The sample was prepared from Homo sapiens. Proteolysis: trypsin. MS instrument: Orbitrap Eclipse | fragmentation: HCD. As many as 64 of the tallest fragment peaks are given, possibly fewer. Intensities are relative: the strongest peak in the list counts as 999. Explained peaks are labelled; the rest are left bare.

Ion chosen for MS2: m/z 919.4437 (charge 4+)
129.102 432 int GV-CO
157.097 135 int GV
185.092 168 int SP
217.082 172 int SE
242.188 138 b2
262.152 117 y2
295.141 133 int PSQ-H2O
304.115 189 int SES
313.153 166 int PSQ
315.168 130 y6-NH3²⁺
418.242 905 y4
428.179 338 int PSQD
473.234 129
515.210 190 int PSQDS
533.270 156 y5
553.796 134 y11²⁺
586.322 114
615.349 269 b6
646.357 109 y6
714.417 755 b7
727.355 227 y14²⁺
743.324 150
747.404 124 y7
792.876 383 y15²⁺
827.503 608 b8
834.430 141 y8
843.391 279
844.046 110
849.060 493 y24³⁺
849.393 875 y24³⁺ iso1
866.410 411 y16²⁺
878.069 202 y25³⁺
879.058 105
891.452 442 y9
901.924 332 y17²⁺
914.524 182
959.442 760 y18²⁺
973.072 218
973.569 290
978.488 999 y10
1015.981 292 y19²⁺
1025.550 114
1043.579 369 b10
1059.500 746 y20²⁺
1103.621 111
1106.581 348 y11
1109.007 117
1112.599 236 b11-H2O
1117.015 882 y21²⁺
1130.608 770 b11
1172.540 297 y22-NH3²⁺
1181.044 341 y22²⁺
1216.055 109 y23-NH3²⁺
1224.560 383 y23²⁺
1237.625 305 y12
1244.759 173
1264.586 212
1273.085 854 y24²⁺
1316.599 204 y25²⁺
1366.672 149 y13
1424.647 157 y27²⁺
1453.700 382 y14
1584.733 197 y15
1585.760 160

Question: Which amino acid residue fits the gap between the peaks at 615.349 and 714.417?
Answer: Taking the difference yields 99.068, in agreement with valine (V), residue mass 99.068.

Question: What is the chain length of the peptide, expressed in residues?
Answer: The peptide is 35 residues long.

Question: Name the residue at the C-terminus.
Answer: The residue is arginine (R).

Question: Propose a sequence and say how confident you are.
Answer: {"LKASSQVLSESPSQDSLDAFMSEMKSGSTLDGVSR": "confident"}

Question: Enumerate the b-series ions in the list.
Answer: b2, b6, b7, b8, b10 and b11.